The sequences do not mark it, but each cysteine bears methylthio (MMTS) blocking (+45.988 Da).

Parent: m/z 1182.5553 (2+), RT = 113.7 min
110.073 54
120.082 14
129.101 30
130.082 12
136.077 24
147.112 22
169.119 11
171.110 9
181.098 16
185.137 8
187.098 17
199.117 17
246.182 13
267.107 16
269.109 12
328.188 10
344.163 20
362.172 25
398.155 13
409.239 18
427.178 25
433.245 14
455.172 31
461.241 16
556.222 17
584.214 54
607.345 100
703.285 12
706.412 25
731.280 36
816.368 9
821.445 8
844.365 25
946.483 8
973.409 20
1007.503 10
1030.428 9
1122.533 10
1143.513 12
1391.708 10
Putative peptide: GEMHEFLEGLVDADDVPTYVK
Est. probability: 99%
Modified residues: none
Precursor mass error: -1.3 ppm
Intensity explained: 84%
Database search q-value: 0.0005
Organism: Solanum tuberosum
Precursor neutral mass: 2363.096 Da
Residues the ladder does not order: G1-H4, A13-D14, P17-T18
Assignments: immonium H = 110.07 | immonium F = 120.08 | y1-H2O = 129.10 | immonium Y = 136.08 | y1 = 147.11 | y2 = 246.18 | int. HE = 267.11 | int. MH = 269.11 | int. LVD = 328.19 | int. PTY-H2O = 344.16 | int. PTY = 362.17 | y3 = 409.24 | a4 = 427.18 | b4 = 455.17 | int. VPTY = 461.24 | a5 = 556.22 | b5 = 584.21 | y5 = 607.35 | a6 = 703.29 | y6 = 706.41 | b6 = 731.28 | a7 = 816.37 | y7 = 821.45 | b7 = 844.37 | b8 = 973.41 | y9 = 1007.50 | b9 = 1030.43 | y10 = 1122.53 | b10 = 1143.51 | y13 = 1391.71

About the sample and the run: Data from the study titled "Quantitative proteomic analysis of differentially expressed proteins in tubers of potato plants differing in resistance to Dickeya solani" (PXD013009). This one is from Solanum tuberosum. Lyophilized tuber tissue solubilized in ammonium bicarbonate/SDS, acetone precipitated, Lys-C and trypsin digested; nanoACQUITY BEH C18 nano-LC (5-35% acetonitrile, 180 min) coupled to Q Exactive, data-dependent MS/MS. The sample: material: tuber tissue. Cleaved with trypsin. Instrument used: Q Exactive.